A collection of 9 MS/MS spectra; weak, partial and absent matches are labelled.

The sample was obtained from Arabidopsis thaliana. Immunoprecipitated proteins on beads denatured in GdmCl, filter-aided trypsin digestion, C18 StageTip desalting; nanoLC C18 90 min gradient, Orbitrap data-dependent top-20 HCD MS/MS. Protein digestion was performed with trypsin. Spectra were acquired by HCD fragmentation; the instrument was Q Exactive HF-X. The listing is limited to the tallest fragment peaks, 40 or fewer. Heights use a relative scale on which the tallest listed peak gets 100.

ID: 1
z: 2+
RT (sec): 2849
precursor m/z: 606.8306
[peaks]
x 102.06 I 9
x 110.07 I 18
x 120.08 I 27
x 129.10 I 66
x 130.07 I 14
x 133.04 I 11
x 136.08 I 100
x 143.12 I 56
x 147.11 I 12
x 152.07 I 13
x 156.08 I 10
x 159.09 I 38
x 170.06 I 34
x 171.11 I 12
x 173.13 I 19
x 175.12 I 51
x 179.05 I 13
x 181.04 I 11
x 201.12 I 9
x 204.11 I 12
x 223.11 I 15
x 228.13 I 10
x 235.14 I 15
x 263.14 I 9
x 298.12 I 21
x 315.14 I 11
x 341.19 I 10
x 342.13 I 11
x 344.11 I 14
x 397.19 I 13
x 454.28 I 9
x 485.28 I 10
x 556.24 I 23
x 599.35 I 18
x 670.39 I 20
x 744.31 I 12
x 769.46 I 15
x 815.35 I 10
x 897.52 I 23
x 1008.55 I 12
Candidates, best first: {"WQQVAPVIDR isolated at M+1": "99%"}
Mods: none | Theoretical neutral mass: 1210.6459 Da | Neutral mass: 1211.647 Da (M+1 peak)
Peak annotations: 175.12 -> y1, 159.09 -> imm(W), 897.52 -> y8, 298.12 -> b2-NH3, 670.39 -> y6, 599.35 -> y5, 769.46 -> y7, 1008.55 -> y9-NH3, 315.14 -> b2

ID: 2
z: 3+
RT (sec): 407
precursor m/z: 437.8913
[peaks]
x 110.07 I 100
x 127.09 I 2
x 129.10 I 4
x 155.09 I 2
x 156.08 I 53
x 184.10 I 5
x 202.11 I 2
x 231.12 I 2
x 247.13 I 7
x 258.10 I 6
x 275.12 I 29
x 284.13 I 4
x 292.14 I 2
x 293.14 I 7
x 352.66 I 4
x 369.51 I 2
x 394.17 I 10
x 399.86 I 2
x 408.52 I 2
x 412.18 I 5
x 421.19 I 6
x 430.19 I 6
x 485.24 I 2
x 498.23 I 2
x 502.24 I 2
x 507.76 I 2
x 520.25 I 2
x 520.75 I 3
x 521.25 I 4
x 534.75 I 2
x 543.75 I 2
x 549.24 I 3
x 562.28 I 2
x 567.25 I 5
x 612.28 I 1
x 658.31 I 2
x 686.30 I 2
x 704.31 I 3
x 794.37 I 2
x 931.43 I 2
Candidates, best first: no reliable match
Neutral mass: 1310.652 Da

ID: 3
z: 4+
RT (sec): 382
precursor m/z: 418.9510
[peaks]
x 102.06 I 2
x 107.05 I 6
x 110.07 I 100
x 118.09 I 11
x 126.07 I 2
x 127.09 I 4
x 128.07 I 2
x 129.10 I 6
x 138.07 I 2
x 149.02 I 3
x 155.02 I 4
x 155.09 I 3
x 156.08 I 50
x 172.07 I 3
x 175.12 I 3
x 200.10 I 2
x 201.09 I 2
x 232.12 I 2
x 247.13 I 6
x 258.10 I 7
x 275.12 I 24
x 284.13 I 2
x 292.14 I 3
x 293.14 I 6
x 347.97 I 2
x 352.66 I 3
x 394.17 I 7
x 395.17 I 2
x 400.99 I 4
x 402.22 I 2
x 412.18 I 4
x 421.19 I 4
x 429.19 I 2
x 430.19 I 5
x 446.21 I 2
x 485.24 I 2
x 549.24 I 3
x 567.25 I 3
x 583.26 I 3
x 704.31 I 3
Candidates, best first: unidentified
Neutral mass: 1671.775 Da

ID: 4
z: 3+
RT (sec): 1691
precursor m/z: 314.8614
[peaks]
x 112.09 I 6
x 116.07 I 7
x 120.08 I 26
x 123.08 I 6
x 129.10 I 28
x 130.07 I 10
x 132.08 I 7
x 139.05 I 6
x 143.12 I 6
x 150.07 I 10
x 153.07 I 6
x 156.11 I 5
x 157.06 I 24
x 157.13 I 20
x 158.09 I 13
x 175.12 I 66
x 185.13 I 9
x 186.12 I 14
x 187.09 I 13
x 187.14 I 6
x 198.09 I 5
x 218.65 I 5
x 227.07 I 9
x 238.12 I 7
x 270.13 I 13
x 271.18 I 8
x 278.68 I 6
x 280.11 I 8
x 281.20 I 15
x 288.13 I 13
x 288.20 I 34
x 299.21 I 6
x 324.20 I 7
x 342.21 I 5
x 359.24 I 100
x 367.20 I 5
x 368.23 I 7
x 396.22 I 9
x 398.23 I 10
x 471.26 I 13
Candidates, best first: {"GKLN(deam)GIALR": "95%"}
Mods: deamidation on N4 | Theoretical neutral mass: 941.5658 Da | Mass error: -3.6 ppm | Neutral mass: 941.562 Da
Peak annotations: 359.24 -> y3, 175.12 -> y1, 288.20 -> y2, 157.13 -> int. IA-CO, 281.20 -> b3-H2O, 186.12 -> b2, 158.09 -> y1-NH3, 471.26 -> b5, 185.13 -> int. IA, 396.22 -> b4-H2O, 271.18 -> y2-NH3, 112.09 -> imm(R-NH3), 299.21 -> b3, 342.21 -> y3-NH3

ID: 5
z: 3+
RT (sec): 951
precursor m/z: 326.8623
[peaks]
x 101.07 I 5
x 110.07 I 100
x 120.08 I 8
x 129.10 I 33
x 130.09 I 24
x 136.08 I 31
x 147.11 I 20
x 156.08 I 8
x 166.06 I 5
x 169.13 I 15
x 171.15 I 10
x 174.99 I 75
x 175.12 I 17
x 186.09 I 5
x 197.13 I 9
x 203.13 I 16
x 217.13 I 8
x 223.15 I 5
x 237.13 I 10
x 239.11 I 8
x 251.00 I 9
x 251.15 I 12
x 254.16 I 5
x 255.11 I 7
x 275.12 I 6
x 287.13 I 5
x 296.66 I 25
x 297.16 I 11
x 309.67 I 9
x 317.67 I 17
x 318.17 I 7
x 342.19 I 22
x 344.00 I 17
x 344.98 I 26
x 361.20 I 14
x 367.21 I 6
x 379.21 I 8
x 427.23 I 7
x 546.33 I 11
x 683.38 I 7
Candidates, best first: {"PVVHGQTLK": "99%"}
Mods: none | Theoretical neutral mass: 977.5658 Da | Mass error: -0.8 ppm | Neutral mass: 977.565 Da
Peak annotations: 110.07 -> imm(H), 129.10 -> y1-H2O, 130.09 -> y1-NH3, 342.19 -> y6++, 147.11 -> y1, 169.13 -> a2, 546.33 -> y5, 197.13 -> b2, 309.67 -> b6++, 217.13 -> b4++, 683.38 -> y6, 287.13 -> int. GQT, 101.07 -> imm(Q)

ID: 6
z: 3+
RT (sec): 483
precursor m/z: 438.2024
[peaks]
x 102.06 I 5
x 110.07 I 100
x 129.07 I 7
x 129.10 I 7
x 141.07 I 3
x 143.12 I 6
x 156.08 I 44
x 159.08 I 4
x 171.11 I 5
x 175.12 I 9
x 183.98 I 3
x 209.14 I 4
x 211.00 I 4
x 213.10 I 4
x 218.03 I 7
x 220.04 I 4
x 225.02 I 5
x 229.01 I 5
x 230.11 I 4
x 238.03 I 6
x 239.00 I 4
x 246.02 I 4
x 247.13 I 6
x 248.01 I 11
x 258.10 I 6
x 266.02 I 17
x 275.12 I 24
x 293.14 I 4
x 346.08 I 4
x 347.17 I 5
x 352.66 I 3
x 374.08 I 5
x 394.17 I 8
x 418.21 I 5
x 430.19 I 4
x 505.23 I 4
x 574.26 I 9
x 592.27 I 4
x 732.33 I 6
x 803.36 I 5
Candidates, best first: no confident match
Neutral mass: 1311.585 Da

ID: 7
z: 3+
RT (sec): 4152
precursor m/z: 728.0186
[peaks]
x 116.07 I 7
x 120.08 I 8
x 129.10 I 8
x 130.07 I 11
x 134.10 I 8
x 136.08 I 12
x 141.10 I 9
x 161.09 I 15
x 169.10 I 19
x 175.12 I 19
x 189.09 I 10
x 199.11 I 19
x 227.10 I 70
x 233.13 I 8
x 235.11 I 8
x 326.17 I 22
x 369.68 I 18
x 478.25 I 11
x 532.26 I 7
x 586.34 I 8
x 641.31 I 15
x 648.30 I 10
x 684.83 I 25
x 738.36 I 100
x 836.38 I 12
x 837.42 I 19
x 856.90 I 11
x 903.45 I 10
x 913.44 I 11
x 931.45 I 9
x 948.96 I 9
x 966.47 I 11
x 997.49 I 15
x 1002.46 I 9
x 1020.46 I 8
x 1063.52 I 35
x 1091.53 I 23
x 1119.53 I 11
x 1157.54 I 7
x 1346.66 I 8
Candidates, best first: {"TSPALTQDPSVPEVPYMTAR with a sodium ion in place of a proton (+21.982 Da) (unlocalised)": "90%"}
Neutral mass: 2181.034 Da
Peak annotations: 738.36 -> y6, 227.10 -> int. PE, 1063.52 -> y9, 1091.53 -> p++, 326.17 -> int. VPE, 199.11 -> int. PE-CO, 169.10 -> int. PA, 837.42 -> y7, 175.12 -> y1, 369.68 -> y6++, 997.49 -> y18++, 161.09 -> a2, 641.31 -> y5, 136.08 -> imm(Y), 836.38 -> b8, 1119.53 -> b11, 478.25 -> y4, 966.47 -> y8, 856.90 -> y15++, 913.44 -> y16++, 648.30 -> int. PALTQD(na), 189.09 -> b2, 141.10 -> int. PA-CO, 1002.46 -> b10-H2O, 948.96 -> y17++, 1020.46 -> b10

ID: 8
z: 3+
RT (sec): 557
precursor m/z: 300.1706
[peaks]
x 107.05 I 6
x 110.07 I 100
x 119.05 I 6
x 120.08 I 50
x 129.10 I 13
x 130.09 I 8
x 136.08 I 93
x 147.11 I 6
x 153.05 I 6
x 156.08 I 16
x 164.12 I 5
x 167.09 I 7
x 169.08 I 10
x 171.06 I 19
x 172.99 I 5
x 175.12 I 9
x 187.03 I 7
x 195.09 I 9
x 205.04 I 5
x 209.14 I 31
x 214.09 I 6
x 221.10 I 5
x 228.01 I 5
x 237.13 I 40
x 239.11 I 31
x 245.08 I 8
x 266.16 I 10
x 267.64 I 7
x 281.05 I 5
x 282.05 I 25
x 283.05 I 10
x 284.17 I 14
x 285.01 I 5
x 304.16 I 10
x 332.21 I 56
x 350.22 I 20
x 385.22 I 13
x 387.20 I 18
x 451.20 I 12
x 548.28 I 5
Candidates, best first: {"HVLYTHK isolated at M+1": "98%"}
Mods: none | Theoretical neutral mass: 896.4868 Da | Neutral mass: 897.490 Da (M+1 peak)
Peak annotations: 110.07 -> imm(H), 136.08 -> imm(Y), 332.21 -> b3-H2O, 237.13 -> b2, 239.11 -> int. TH, 209.14 -> a2, 350.22 -> b3, 284.17 -> y2, 129.10 -> y1-H2O, 385.22 -> y3, 266.16 -> y2-H2O, 130.09 -> y1-NH3, 147.11 -> y1, 548.28 -> y4, 221.10 -> int. TH-H2O

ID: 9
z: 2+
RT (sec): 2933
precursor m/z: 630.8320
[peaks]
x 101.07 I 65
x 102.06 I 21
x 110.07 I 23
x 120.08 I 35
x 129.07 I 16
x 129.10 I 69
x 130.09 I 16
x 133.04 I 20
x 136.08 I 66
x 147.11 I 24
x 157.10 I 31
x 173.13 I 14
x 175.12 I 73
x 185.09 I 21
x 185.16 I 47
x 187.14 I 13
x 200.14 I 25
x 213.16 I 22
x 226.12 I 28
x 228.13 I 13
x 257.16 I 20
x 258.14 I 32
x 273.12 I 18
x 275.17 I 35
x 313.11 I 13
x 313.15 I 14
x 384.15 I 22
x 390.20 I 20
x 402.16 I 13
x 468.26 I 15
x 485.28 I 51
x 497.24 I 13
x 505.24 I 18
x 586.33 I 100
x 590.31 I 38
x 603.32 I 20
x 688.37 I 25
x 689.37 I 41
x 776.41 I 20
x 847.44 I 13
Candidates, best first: {"SPQFLGLQN(deam)QK": "99%"}
Mods: deamidation on N9 | Theoretical neutral mass: 1259.6510 Da | Mass error: -1.2 ppm | Neutral mass: 1259.649 Da
Peak annotations: 129.10 -> y1-H2O, 101.07 -> imm(Q), 120.08 -> imm(F), 275.17 -> y2, 258.14 -> y2-NH3, 157.10 -> a2, 688.37 -> y6, 147.11 -> y1, 185.09 -> b2, 257.16 -> y2-H2O, 390.20 -> y3, 130.09 -> y1-NH3, 313.15 -> b3